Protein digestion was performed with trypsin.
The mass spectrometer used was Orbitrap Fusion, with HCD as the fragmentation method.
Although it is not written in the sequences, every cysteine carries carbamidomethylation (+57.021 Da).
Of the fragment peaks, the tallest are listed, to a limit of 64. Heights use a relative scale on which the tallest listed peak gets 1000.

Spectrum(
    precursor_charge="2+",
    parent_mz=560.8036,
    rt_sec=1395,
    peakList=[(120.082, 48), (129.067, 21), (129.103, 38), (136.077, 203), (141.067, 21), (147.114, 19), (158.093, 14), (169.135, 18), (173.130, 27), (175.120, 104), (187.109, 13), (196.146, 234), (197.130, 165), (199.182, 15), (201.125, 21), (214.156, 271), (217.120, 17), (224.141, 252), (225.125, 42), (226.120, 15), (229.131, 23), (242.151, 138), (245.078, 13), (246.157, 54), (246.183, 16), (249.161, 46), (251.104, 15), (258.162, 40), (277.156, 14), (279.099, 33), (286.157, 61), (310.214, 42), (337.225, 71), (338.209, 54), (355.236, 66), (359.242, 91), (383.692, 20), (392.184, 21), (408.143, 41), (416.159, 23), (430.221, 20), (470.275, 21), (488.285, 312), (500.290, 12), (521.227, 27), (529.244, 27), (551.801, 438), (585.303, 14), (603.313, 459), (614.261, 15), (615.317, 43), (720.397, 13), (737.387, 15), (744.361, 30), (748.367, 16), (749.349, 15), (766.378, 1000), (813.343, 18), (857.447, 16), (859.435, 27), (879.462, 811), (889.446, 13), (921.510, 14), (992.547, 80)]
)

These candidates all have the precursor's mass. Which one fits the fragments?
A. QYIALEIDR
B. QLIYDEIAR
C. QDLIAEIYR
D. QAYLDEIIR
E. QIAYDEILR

Answer: B
Number of matched b and y ions: 2 for A, 11 for B, 2 for C, 3 for D and 4 for E.

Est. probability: 0.99
Peak labels: 175.120 [y1]; 246.157 [y2]; 359.242 [y3]; 488.285 [y4]; 603.313 [y5]; 766.378 [y6]; 383.692 [y6(2+)]; 879.462 [y7]; 992.547 [y8]; 242.151 [b2]; 355.236 [b3]; 158.093 [y1-NH3]; 229.131 [y2-NH3]; 470.275 [y4-H2O]; 585.303 [y5-H2O]; 748.367 [y6-H2O]; 749.349 [y6-NH3]; 224.141 [b2-H2O]; 225.125 [b2-NH3]; 337.225 [b3-H2O]; 338.209 [b3-NH3]; 500.290 [b4-H2O]; 615.317 [b5-H2O]; 744.361 [b6-H2O]; 857.447 [b7-H2O]; 214.156 [a2]; 551.801 [p-H2O(2+)]; 245.078 [internal DE]; 249.161 [internal IY-CO]; 251.104 [internal YD-CO]; 277.156 [internal IY]; 279.099 [internal YD]; 392.184 [internal IYD]; 408.143 [internal YDE]; 521.227 [internal IYDE]; 136.077 [immonium Y]